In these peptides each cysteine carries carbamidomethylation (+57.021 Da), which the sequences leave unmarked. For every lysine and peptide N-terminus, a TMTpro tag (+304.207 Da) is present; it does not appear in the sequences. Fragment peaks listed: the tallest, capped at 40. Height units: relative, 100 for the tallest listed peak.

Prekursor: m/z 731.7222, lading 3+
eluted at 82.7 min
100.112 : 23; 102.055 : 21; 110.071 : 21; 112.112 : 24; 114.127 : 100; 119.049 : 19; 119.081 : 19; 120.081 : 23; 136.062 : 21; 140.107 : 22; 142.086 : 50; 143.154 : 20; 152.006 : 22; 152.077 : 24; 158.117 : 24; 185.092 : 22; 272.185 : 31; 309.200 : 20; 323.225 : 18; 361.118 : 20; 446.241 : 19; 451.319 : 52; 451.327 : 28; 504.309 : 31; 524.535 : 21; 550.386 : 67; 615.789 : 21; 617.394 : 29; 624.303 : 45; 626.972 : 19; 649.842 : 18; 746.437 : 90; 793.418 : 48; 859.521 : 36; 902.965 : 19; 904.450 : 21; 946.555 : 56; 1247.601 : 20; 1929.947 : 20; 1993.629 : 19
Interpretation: QAIELSPDNQY[Phospho]VK (confident)
Molecular formula: C82[13C]14H156N19[15N]4O32P | Theoretical neutral mass: 2192.1375 Da | Matched intensity: 46% | Backbone bonds with an ion: 8 of 12 | Protein match: Interferon-induced protein with tetratricopeptide repeats 3 (IFIT3, O14879) | Measured neutral mass: 2192.145 Da
Peak annotations:
- 451.319: y1
- 550.386: y2
- 793.418: y3
- 1247.601: y7
- 624.303: y7++
- 504.309: b2
- 617.394: b3
- 746.437: b4
- 859.521: b5
- 946.555: b6
- 904.450: y4-NH3
- 615.789: y7-NH3++
- 185.092: internal-SP
- 102.055: immonium E

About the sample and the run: Sampled organism(s): Homo sapiens. Conditions of this sample: material: cultured cancer cells; medium: RPMI-1640 with 10% FBS; extract: phosphotyrosine peptide immunoprecipitation then Fe-NTA enrichment. Proteolytic enzyme: trypsin. The mass spectrometer used was Orbitrap Exploris 480, with HCD as the fragmentation method.